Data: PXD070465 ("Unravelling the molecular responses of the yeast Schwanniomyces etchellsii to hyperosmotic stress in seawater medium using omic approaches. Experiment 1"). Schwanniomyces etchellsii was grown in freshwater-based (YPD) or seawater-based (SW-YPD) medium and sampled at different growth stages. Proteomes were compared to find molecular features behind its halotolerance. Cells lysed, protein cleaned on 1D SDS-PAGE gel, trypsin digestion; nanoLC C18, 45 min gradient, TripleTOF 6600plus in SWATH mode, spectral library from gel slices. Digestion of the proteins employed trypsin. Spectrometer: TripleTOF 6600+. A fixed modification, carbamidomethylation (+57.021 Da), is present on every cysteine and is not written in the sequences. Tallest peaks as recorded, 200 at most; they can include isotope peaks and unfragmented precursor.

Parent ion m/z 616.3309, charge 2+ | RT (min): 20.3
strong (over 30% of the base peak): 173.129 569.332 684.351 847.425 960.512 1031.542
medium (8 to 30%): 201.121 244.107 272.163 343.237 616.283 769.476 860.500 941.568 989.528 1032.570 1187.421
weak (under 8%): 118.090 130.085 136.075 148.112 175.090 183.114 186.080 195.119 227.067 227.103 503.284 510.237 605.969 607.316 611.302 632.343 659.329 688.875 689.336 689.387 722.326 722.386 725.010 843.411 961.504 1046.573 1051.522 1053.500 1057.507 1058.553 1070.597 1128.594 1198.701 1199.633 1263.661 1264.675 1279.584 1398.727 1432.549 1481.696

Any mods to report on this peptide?
No, none.

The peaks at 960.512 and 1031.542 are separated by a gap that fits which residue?
The gap is 71.030, which matches alanine (A), residue mass 71.037.

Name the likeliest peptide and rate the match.
SLALYDPEPVK
Estimated confidence: confident, 99%

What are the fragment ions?
130.085 y(1)-NH3 | 136.075 immonium Y | 173.129 a(2) | 183.114 b(2)-H2O | 201.121 b(2) | 227.103 internal PE | 272.163 b(3) | 343.237 y(3) | 569.332 y(5) | 607.316 prec-H2O^2 | 684.351 y(6) | 847.425 y(7) | 960.512 y(8) | 1031.542 y(9)

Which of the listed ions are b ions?
b2 and b3.

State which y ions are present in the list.
y3, y5, y6, y7, y8 and y9.

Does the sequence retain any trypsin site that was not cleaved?
Missed cleavages: none.